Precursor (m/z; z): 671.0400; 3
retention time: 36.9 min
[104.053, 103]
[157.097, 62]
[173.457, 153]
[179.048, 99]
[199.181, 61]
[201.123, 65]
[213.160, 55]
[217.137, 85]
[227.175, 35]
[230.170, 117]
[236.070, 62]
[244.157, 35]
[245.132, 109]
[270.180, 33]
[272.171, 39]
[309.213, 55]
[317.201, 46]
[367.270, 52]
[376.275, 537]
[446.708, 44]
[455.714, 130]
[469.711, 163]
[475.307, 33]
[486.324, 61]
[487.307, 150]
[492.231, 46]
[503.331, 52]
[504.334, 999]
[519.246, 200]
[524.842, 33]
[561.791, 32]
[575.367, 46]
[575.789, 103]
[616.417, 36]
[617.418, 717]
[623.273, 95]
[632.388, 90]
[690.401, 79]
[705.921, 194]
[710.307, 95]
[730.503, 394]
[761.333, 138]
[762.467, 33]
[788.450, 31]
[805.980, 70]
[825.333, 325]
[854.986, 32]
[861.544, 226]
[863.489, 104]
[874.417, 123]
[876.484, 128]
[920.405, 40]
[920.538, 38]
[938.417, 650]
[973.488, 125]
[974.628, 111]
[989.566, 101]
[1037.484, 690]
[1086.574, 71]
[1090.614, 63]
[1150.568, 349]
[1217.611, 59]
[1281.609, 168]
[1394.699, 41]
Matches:
1. [TMT6plex]-M[Oxidation]DMSN[Deamidated]IVLMLIQK[TMT6plex] (0.98)
Modifications: a TMT 6/10/11-plex tag on the N-terminus, oxidation on M1, deamidation on N5 and a TMT 6/10/11-plex tag on K13
Chemical formula: C82[13C]8H157N17[15N]2O25S3
Monoisotopic mass: 2010.0969 Da
Precursor mass error: +0.6 ppm
Matched intensity: 74%
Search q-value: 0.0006
Organism: Homo sapiens
Observed mass: 2010.098 Da
Residues the ladder does not order: M1-D2
Ion assignments:
m/z 104.05: Imm-M
m/z 199.18: internal LI-CO
m/z 213.16: internal IV
m/z 217.14: internal LM-CO
m/z 227.18: internal LI
m/z 230.17: cleaved tag
m/z 244.16: y2-NH3²⁺
m/z 245.13: internal LM
m/z 309.21: y3²⁺
m/z 376.28: y1
m/z 486.32: y2-H2O
m/z 487.31: y2-NH3
m/z 492.23: b2
m/z 504.33: y2
m/z 617.42: y3
m/z 623.27: b3
m/z 710.31: b4
m/z 730.50: y4
m/z 761.33: b5-CH4SO
m/z 825.33: b5
m/z 861.54: y5
m/z 874.42: b6-CH4SO
m/z 920.41: b6-H2O
m/z 938.42: b6
m/z 973.49: b7-CH4SO
m/z 974.63: y6
m/z 1037.48: b7
m/z 1086.57: b8-CH4SO
m/z 1150.57: b8
m/z 1217.61: b9-CH4SO
m/z 1281.61: b9
m/z 1394.70: b10

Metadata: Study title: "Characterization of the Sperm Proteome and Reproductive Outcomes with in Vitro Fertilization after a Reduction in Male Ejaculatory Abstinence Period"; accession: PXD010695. Organism of origin: Homo sapiens. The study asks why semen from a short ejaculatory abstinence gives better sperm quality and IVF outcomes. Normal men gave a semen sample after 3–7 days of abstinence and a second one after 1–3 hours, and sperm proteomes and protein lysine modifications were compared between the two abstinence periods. Proteins were subjected to digestion with trypsin. Spectra were recorded on Orbitrap Fusion using HCD fragmentation.